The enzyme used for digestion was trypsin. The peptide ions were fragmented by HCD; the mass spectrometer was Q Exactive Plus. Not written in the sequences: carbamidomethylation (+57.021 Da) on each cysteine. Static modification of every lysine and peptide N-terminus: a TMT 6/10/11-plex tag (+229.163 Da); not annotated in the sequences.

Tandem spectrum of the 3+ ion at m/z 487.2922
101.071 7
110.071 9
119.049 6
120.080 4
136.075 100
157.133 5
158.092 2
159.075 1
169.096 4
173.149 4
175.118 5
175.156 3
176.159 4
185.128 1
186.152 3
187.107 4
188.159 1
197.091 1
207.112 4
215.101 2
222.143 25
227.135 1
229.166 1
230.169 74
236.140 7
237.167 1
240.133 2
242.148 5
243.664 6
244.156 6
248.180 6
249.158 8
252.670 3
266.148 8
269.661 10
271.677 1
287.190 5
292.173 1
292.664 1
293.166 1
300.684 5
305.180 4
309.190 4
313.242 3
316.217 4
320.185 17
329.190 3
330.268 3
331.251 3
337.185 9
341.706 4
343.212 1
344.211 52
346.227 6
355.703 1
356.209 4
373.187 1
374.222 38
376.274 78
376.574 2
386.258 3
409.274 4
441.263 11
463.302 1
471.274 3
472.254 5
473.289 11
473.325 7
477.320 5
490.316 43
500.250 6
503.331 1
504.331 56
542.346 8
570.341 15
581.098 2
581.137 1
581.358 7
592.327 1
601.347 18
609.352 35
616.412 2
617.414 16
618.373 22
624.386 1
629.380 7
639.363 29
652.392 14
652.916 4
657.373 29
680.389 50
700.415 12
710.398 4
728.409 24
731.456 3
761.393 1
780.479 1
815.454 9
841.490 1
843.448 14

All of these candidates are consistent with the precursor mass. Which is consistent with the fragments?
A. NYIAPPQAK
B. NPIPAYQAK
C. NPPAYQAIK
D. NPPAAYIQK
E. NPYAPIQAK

Best fit: D
Match counts for b and y ions: 2 for A, 3 for B, 4 for C, 10 for D and 3 for E.

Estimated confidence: secure
Matched peaks: y1 = 376.274 | y2 = 504.331 | y2++ = 252.670 | y3 = 617.414 | y4 = 780.479 | b1 = 344.211 | b2 = 441.263 | b4 = 609.352 | b5 = 680.389 | b6 = 843.448 | y2-NH3++ = 244.156 | b4-NH3 = 592.327 | a1 = 316.217 | a4 = 581.358 | a5 = 652.392 | a6 = 815.454 | internal-PAA = 240.133 | internal-PPA = 266.148 | internal-PPAA = 337.185 | internal-PPAAY = 500.250 | Q immonium = 101.071 | Y immonium = 136.075 | intact tag = 230.169
Likely also present: GSPVSALQNK, charge 3, m/z 486.96; its peaks: b2 = 374.222 | b3 = 471.274 | y2 = 490.316 | b4 = 570.341 | y3 = 618.373 | b5 = 657.373 | b6 = 728.409 | y4 = 731.456 | b7 = 841.490